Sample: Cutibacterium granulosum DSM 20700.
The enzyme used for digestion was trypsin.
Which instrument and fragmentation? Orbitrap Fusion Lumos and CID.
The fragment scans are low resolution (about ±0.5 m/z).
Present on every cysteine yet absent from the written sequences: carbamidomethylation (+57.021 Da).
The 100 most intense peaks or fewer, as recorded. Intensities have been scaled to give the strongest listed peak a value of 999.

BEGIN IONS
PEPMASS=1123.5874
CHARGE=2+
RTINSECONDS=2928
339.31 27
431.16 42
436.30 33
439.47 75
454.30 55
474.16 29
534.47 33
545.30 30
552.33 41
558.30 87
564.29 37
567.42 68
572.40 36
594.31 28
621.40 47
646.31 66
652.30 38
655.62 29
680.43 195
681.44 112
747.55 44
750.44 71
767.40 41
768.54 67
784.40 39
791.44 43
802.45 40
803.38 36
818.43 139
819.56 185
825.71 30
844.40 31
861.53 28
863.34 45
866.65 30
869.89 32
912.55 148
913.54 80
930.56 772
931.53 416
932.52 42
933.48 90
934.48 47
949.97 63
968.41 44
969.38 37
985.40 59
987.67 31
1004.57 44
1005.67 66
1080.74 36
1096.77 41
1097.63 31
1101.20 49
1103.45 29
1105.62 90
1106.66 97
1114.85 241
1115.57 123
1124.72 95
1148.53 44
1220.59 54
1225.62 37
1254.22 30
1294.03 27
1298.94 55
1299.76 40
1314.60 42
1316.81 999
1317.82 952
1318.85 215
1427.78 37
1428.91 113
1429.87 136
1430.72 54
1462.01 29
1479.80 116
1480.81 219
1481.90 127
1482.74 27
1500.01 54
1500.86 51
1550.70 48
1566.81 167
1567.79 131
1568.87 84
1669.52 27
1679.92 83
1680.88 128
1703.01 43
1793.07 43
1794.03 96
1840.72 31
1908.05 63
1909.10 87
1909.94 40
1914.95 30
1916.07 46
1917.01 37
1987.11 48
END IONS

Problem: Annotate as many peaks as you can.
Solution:
y_5	431.16
y_6	545.30
y_7	646.31
y_8	747.55
y_9	818.43
y_10	933.48
y_11	1004.57
y_14	1316.81
y_15	1479.80
y_16	1566.81
y_17	1679.92
y_18	1793.07
y_19	1908.05
b_3	339.31
b_4	454.30
b_5	567.42
b_6	680.43
b_7	767.40
b_8	930.56
b_13	1428.91
b_14	1500.01
b_18	1914.95
y_11-NH3	987.67
b_4-H2O	436.30
b_8-H2O	912.55
b_10-H2O	1096.77
b_11-NH3	1225.62
b_6 iso1	681.44
b_8 iso1	931.53
y_10 iso1	934.48
y_14 iso1	1317.82
b_14 iso1	1500.86
y_16 iso1	1567.79
y_19 iso1	1909.10

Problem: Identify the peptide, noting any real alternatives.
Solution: KPIDLLSYPSQADATTNVAGGK (confidence 0.99)

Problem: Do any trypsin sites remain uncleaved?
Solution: Zero.